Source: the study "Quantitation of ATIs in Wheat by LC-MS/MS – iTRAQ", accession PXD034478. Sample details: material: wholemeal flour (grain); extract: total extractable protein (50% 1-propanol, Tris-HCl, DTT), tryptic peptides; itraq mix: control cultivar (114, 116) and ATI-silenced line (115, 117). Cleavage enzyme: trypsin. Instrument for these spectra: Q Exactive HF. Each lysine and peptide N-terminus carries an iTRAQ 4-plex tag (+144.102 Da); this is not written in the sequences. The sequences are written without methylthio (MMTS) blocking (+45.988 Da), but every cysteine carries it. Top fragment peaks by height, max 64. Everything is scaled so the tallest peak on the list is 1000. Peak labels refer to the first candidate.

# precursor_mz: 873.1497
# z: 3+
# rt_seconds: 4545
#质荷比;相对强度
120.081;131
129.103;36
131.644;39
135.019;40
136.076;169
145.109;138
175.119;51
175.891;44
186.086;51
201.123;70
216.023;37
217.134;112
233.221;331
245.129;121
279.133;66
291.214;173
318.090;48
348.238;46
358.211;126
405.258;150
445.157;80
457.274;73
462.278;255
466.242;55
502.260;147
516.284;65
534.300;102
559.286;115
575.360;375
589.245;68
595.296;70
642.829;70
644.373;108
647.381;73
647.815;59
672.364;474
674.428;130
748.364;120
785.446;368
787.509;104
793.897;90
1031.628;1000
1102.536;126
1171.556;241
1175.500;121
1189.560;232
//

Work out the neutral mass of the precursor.
Neutral mass: 2616.427 Da; formula: (m/z − 1.00728) × 3.

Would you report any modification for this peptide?
No modification to report.

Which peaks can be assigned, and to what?
y1 +K: 291.214
y2 +N: 405.258
y3 +G: 462.278
y4 +L: 575.360
y5 +V: 674.428
y6 +L: 787.509
y8 +PF: 1031.628
b3 +ELD: 502.260
b4 +G: 559.286
b5 +L: 672.364
b6 +L: 785.446
b9 +SDD: 1102.536
b10 +S: 1189.560
b10-H2O: 1171.556
a5: 644.373
internal-AN: 186.086
internal-LS: 201.123
internal-PF-CO: 217.134
internal-PF: 245.129
internal-SDD: 318.090
internal-PFL: 358.211
immonium F: 120.081
whole tag: 145.109

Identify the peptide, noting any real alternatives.
  ELDGLLSDDSLANVPFLVLGNK (0.99)

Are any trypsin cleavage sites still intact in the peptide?
Zero.

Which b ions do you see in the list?
b3, b4, b5, b6, b9 and b10.

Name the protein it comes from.
GTP-binding protein SAR1A (TRITD_3Av1G080240, A0A9R0RHH6, Triticum turgidum), residues 109 to 130; number of other genes with the same peptide: 3.